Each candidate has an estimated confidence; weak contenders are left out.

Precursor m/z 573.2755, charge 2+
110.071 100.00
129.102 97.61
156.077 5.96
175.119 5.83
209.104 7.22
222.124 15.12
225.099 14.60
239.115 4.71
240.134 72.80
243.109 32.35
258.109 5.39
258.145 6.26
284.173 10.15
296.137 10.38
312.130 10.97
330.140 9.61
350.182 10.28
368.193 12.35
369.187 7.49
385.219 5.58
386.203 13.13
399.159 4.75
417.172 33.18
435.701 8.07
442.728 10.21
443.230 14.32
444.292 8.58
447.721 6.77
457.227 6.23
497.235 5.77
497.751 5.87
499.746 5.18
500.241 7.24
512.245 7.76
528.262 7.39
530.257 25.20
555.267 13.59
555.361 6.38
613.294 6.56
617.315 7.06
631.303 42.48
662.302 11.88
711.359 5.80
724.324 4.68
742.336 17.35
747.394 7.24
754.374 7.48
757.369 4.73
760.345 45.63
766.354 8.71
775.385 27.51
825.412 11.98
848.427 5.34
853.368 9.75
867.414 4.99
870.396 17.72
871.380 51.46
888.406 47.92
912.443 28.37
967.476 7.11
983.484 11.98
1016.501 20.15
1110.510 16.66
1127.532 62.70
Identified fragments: 243.109 y2 +HS, 330.140 y3 +S, 417.172 y4 +S, 530.257 y5 +L, 631.303 y6 +T, 760.345 y7 +E, 888.406 y8 +Q, 1016.501 y9 +K, 258.145 b2 +EK, 386.203 b3 +Q, 225.099 y2-18, 312.130 y3-18, 399.159 y4-18, 512.245 y5-18, 613.294 y6-18, 742.336 y7-18, 870.396 y8-18, 871.380 y8-17, 435.701 y8-18(2+), 499.746 y9-18(2+), 500.241 y9-17(2+), 240.134 b2-18, 368.193 b3-18, 497.235 b4-18, 711.359 b6-18, 258.109 internal QE, 110.071 imm. H
Candidates, best first:
1. EKQETLSSHS (0.99)
PTMs: none
Elemental formula: C46H76N14O20
Precursor error: +0.4 ppm
Backbone bonds with an ion: 8 of 9
Measured neutral mass: 1144.536 Da

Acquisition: enzyme=trypsin. Data were collected on Orbitrap Exploris 480.